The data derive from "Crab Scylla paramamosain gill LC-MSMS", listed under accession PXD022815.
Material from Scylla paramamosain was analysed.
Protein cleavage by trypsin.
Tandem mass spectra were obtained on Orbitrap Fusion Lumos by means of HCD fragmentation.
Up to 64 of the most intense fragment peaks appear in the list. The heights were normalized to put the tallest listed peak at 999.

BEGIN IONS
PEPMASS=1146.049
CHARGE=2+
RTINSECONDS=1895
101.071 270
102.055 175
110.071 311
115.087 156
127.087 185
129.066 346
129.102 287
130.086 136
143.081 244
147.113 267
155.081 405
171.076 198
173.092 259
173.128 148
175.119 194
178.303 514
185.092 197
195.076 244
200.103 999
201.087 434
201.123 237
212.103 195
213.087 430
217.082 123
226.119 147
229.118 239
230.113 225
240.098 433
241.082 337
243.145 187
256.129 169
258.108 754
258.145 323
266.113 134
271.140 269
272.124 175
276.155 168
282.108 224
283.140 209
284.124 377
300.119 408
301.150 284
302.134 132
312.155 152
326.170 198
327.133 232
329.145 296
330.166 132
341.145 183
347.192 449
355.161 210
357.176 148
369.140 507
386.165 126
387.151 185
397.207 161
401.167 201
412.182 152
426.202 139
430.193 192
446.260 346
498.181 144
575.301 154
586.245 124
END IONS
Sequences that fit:
1. GAAAETSETVELTAQEQEVAEK - favoured, 65%
2. anything else - outside chance, 35%
Matched peaks: a2+ at 101.071 | imm(E) at 102.055 | b2+ at 129.066 | y1-H2O+ at 129.102 | y1-NH3+ at 130.086 | y1+ at 147.113 | b3+ at 200.103 | a4+ at 243.145 | y2-H2O+ at 258.145 | b4+ at 271.140 | internal-AAE at 272.124 | y2+ at 276.155 | internal-TAQ-H2O at 283.140 | internal-AET-H2O at 284.124 | internal-TAQ at 301.150 | internal-AET at 302.134 | internal-AQE at 329.145 | y3-NH3+ at 330.166 | y3+ at 347.192 | internal-QEV at 357.176 | internal-EQE-H2O at 369.140 | internal-QEQ at 386.165 | internal-EQE at 387.151 | internal-TAQE at 430.193 | y4+ at 446.260 | y5+ at 575.301